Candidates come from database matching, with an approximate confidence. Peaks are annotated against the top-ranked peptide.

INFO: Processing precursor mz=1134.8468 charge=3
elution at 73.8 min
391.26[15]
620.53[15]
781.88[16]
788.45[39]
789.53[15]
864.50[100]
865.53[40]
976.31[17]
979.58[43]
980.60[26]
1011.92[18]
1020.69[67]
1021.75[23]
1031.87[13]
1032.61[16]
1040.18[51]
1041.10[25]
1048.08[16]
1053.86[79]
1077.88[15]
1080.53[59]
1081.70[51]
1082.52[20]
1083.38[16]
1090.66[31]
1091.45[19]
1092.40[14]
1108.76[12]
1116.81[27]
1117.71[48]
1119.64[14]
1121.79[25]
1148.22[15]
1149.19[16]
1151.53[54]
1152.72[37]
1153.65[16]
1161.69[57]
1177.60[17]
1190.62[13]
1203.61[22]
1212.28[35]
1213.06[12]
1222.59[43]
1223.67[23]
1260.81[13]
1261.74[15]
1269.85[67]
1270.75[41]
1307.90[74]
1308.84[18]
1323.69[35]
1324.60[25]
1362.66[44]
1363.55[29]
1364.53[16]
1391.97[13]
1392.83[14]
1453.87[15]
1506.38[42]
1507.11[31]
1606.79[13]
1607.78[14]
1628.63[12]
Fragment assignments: y(3) at 391.26, b(8) at 788.45, b(8) isotope at 789.53, y(8) at 864.50, y(8) isotope at 865.53, b(18)(2+) at 976.31, y(9) at 979.58, y(9) isotope at 980.60, y(19)(2+) at 1020.69, b(10) at 1032.61, b(19)(2+) at 1040.18, y(29)(3+) at 1053.86, y(20)(2+) at 1077.88, y(10) at 1080.53, y(10) isotope at 1081.70, b(20)(2+) at 1090.66, y(21)(2+) at 1121.79, y(11) at 1151.53, y(11) isotope at 1152.72, b(22)(2+) at 1161.69, b(23)(2+) at 1212.28, y(12) at 1222.59, y(12) isotope at 1223.67, b(24)-18(2+) at 1260.81, b(24)(2+) at 1269.85, y(24)(2+) at 1307.90, y(13) at 1323.69, y(13) isotope at 1324.60, b(13) at 1362.66, b(13) isotope at 1363.55, b(26)(2+) at 1391.97, b(29)(2+) at 1506.38, b(15) at 1606.79, b(15) isotope at 1607.78
Candidates:
1) GADPFKGDPFQSDPFSEQQTAATDPFGGDPFK isolated at M+1, probability 0.80
2) GADPFKGDPFQ[Deamidated]SDPFSEQQTAATDPFGGDPFK, probability 0.05
The extra dalton could be deamidation or an isotope peak.
Protein: Epidermal growth factor receptor substrate 15-like 1 (Eps15l1, Q60902)
Organism: Mus musculus
Measured neutral mass: 3401.519 Da (M+1 peak)

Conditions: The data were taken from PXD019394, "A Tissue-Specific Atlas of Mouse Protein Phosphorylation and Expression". Sample species: Mus musculus. Experimental condition: run type: fraction series; material: brain; extract: whole proteome, in-gel tryptic digest; fraction: 4. Proteins were cut into peptides with trypsin. Data were collected with CID fragmentation on LTQ Orbitrap. Expect fragment mass errors of up to 0.5 m/z.